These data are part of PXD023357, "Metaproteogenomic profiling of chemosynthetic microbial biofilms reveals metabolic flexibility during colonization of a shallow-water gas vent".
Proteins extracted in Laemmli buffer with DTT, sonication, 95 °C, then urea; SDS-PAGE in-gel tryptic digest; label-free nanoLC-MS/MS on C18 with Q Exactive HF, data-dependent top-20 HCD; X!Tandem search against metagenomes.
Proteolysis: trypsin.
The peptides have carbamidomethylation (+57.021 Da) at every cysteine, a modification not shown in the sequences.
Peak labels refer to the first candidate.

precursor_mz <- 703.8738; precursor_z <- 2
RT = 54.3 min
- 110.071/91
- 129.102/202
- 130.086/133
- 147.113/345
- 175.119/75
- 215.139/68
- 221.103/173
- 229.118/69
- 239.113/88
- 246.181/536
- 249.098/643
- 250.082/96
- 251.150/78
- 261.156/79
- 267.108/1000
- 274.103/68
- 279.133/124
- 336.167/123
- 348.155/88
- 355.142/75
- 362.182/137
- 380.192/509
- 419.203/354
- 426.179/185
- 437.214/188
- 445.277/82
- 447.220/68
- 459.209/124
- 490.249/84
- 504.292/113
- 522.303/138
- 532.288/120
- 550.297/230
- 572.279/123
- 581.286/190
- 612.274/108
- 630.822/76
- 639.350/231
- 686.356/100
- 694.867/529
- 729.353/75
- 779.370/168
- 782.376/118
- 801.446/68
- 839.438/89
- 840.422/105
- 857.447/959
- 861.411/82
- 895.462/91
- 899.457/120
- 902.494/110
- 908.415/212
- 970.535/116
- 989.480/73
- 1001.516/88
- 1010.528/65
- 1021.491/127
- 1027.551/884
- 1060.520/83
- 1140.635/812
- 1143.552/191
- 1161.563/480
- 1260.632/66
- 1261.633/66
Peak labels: [(147.113, "y1+ +K"), (246.181, "y2+ +V"), (490.249, "y4+ +ED"), (857.447, "y7+ +PNR"), (970.535, "y8+ +L"), (1027.551, "y9+ +G"), (1140.635, "y10+ +L"), (639.350, "y11++ +H"), (267.108, "b2+ +EH"), (380.192, "b3+ +L"), (437.214, "b4+ +G"), (550.297, "b5+ +L"), (1161.563, "b10+"), (581.286, "b10++"), (1260.632, "b11+ +V"), (630.822, "b11++"), (129.102, "y1-H2O+"), (130.086, "y1-NH3+"), (839.438, "y7-H2O+"), (840.422, "y7-NH3+"), (1010.528, "y9-NH3+"), (249.098, "b2-H2O+"), (362.182, "b3-H2O+"), (419.203, "b4-H2O+"), (532.288, "b5-H2O+"), (1143.552, "b10-H2O+"), (572.279, "b10-H2O++"), (239.113, "a2+"), (522.303, "a5+"), (694.867, "prec-H2O++"), (251.150, "internal HL"), (612.274, "internal PNRED"), (110.071, "H immonium"), (1261.633, "b11+ iso1")]
Leading candidate: EHLGLPNREDVK (firm)
Precursor error: +1.2 ppm; Explained intensity: 76%; Backbone bonds with an ion: 8 of 11